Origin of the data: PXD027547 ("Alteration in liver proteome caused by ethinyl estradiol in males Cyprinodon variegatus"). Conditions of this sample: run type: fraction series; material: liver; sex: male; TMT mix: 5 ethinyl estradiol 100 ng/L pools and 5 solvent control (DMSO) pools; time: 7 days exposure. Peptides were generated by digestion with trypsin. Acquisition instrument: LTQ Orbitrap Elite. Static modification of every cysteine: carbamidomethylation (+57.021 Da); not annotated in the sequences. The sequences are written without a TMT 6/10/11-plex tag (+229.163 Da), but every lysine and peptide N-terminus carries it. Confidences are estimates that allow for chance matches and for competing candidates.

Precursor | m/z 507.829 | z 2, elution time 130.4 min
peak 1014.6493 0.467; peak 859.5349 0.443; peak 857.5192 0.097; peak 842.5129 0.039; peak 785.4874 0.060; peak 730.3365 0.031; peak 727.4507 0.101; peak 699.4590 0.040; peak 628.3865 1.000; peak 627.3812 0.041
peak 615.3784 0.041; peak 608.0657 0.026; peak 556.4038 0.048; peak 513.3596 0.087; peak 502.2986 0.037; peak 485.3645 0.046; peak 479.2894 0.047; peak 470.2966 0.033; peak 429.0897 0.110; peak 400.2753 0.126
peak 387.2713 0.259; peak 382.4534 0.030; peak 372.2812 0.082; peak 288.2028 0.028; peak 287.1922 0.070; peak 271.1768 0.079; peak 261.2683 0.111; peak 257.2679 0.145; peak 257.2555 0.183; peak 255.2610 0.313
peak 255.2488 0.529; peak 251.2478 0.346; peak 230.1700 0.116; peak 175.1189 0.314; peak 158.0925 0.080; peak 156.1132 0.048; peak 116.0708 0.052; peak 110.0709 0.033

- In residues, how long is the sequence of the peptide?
  The peptide is 7 residues long.

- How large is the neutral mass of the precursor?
  It is 1013.643 Da, since (m/z − 1.00728) × 2 gives that value.

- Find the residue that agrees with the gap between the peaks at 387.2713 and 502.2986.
  The observed gap, 115.0273, agrees with the residue mass of aspartate (D), 115.0269.

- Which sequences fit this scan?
  #1 GLLDVLR (almost certain, 99%)

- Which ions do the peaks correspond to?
  y1 at 175.1189; y2 at 288.2028; y3 at 387.2713; y4 at 502.2986; y5 at 615.3784; b1 at 287.1922; b2 at 400.2753; b3 at 513.3596; b4 at 628.3865; b5 at 727.4507; y1-NH3 at 158.0925; y2-NH3 at 271.1768; a2 at 372.2812; a3 at 485.3645; a5 at 699.4590; precursor at 1014.6493; intact tag at 230.1700

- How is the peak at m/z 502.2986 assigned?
  The ion observed at m/z 502.2986 is y4. It represents the last 4 residues (DVLR), charge 1+.